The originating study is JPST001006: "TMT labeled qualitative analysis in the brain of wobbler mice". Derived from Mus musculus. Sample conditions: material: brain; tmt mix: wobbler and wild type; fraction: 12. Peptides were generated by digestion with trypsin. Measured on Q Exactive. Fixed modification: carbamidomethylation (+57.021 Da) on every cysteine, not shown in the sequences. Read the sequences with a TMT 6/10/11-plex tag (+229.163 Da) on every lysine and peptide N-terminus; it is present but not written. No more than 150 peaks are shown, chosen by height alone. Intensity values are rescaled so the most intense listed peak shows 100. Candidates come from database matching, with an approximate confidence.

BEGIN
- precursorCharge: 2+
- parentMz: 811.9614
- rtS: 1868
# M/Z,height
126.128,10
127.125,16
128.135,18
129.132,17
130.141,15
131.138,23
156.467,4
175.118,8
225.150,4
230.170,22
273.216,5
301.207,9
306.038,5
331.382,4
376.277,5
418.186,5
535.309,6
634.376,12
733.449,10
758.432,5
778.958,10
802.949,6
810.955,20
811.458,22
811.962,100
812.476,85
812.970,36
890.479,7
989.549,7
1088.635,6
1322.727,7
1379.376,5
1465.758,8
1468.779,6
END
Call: AYAVVGGPPGGPPVR
Match confidence: 90%
Elemental formula: C72[13C]4H120N19[15N]O19
Precursor error: -3.7 ppm
Intensity explained: 57%
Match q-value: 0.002
Residues the ladder does not order: Y2-A3, G6-V14
Matched peaks:
tag reporter 126.128
tag reporter 127.125
tag reporter 128.135
tag reporter 129.132
tag reporter 130.141
tag reporter 131.138
y1 175.118
whole tag 230.170
a1 273.216
b1 301.207
b3 535.309
b4 634.376
b5 733.449
precursor-H2O++ 802.949
precursor++ 811.962
y10 890.479
y11 989.549
y12 1088.635
y14 1322.727